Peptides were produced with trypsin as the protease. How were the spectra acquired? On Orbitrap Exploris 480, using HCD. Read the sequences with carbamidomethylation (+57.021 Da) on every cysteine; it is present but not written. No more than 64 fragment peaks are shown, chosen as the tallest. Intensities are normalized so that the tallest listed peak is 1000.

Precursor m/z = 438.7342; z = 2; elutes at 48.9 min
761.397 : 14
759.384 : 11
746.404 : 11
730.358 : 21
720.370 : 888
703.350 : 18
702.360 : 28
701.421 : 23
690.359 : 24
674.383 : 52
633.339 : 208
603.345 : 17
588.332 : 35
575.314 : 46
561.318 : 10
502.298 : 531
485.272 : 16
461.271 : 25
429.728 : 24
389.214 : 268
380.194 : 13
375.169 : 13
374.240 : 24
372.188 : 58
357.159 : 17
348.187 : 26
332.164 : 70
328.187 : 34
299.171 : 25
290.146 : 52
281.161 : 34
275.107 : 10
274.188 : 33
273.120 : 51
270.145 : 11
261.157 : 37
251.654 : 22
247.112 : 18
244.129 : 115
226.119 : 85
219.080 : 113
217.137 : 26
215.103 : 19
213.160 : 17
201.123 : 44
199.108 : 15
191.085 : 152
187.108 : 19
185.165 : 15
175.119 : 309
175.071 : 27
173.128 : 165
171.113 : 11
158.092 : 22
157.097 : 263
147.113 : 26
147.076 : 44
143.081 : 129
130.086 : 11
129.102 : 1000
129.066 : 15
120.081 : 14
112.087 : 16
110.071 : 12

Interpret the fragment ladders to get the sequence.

A neutral mass of 875.454 Da follows from the precursor at m/z 438.7342 with charge 2+.

y series | from C-terminus | start H2O + H+ (19.018):
y1 175.119: +156.101 = R
y2 290.146: +115.027 = D
y3 389.214: +99.068 = V
y4 502.298: +113.084 = L/I
y5 633.339: +131.041 = M
y6 720.370: +87.031 = S
Between the last y ion and the whole peptide (MH+): 156.09 = a gap that may be R, or G + V (this step gives no order)

The b ions, taken from the N-terminus, build up from a proton (1.007):
b(n) 157.097: +156.090 = a gap that may be R, or G + V (this step gives no order)
b(n) 244.129: +87.032 = S
b(n) 375.169: +131.040 = M

So far the sequence reads (156.090 Da)SMLVDR, with masses in place of the unread parts. Leu and Ile weigh the same, so both are written L.

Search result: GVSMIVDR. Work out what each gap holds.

The gap of 156.090 is GV, calculated 156.090.
The whole peptide comes to 875.453 Da, against 875.454 measured.

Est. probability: 0.99
Fragment matches: {"112.09": "imm R-NH3", "129.10": "a2", "157.10": "b2", "158.09": "y1-NH3", "175.12": "y1", "185.17": "int(IV-CO)", "187.11": "int(VS)", "191.09": "int(SM-CO)", "213.16": "int(IV)", "215.10": "int(VD)", "219.08": "int(SM)", "226.12": "b3-H2O", "244.13": "b3", "251.65": "y4 2+", "273.12": "y2-NH3", "290.15": "y2", "328.19": "int(IVD)", "332.16": "int(SMI)", "357.16": "b4-H2O", "372.19": "y3-NH3", "375.17": "b4", "389.21": "y3", "429.73": "precursor-H2O 2+", "485.27": "y4-NH3", "502.30": "y4", "633.34": "y5", "703.35": "y6-NH3", "720.37": "y6"}